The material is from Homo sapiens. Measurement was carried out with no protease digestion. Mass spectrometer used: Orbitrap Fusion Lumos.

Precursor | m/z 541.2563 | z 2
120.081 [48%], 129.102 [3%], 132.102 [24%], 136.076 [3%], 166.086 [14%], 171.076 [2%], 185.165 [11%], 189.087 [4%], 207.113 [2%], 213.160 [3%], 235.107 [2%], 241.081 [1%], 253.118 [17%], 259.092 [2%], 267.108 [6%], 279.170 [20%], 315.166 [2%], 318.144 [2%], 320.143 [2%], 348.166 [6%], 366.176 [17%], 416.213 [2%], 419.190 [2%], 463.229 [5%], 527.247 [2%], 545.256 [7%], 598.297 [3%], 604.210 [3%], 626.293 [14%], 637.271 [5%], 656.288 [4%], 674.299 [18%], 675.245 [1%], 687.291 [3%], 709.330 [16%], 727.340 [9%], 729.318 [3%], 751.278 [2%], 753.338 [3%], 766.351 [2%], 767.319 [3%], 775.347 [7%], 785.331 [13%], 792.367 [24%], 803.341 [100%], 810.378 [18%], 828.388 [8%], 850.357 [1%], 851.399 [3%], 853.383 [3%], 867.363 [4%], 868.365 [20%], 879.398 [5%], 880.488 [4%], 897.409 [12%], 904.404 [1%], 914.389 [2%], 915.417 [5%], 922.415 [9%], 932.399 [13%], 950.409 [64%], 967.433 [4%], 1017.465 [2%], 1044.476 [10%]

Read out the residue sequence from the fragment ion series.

For precursor m/z 541.2563 and charge 2+: neutral mass 1080.498 Da.

b ladder as read from the N-terminus, with a proton (1.007) as the base:
b 315.166: +314.159 = possibly K + W (order not shown)
b 416.213: +101.047 = T
b 545.256: +129.043 = E
b 674.299: +129.043 = E
b 803.341: +129.042 = E
b 950.409: +147.068 = F
Last b ion to MH+ minus water: 113.09 = L/I

Together the steps give [gap 314.159]TEEEFL, with each open stretch written as its mass. Leu and Ile weigh the same, so both are written L.

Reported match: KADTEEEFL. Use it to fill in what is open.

314.159 Da is KAD, whose residues add up to 314.159.
Its calculated mass is 1080.498 Da, and the precursor gives 1080.498.

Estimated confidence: confident
Explained peaks:
imm(F): 120.081
y1+: 132.102
int. EE-H2O: 241.081
int. EE: 259.092
y2+: 279.170
b3+: 315.166
b4+: 416.213
b5-H2O+: 527.247
b5+: 545.256
b6-H2O+: 656.288
b6+: 674.299
a7+: 775.347
b7-H2O+: 785.331
b7+: 803.341
a8+: 922.415
b8-H2O+: 932.399
b8+: 950.409